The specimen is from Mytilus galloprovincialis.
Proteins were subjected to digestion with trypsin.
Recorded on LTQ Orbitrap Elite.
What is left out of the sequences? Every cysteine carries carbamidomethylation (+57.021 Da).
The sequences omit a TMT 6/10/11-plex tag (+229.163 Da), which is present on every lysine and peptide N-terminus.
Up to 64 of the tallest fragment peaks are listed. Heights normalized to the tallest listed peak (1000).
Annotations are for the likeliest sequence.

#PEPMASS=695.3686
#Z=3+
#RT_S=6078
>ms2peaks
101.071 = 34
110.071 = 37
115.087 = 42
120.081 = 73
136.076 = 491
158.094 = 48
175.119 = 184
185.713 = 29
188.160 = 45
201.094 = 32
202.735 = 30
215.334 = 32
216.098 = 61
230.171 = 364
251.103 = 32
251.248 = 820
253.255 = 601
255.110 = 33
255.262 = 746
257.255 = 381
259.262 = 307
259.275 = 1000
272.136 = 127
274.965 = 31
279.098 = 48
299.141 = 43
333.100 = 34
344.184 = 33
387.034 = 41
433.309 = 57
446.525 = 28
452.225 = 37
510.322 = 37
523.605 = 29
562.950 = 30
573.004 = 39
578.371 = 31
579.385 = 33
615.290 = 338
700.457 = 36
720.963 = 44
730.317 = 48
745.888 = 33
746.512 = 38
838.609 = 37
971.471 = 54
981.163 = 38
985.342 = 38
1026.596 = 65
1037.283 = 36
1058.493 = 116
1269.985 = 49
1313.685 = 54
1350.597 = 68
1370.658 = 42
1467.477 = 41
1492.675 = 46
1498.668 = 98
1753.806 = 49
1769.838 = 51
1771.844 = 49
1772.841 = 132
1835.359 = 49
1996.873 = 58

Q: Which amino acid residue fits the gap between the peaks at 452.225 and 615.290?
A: The peaks are 163.065 apart, matching tyrosine (Y) with residue mass 163.063.

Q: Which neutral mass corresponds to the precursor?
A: The value is 2083.084 Da, the product of (m/z − 1.00728) and 3.

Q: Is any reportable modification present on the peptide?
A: No reportable modification.

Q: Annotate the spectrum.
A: Y immonium 136.076, tag ion 230.171, y4 615.290, y1 175.119, y2-NH3 272.136, y8 1058.493, F immonium 120.081, y10 1350.597, b4 1026.596, y1-NH3 158.094, y5 730.317, y3 452.225, Q immonium 101.071

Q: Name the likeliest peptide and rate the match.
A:
1. KFYESQIDYYNR - 99%

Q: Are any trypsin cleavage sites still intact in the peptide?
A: The enzyme failed to cut after K1, giving a count of 1.

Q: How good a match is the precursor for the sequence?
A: Expected m/z 695.3666; deviation +2.8 ppm.

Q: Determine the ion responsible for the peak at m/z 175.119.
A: That peak, m/z 175.119, is y1: the last residue (R), charge 1+.

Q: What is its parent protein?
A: Ras GTPase-activating-like protein IQGAP1 (MGAL_10B071058, A0A8B6EJ05), residues 1519 to 1530.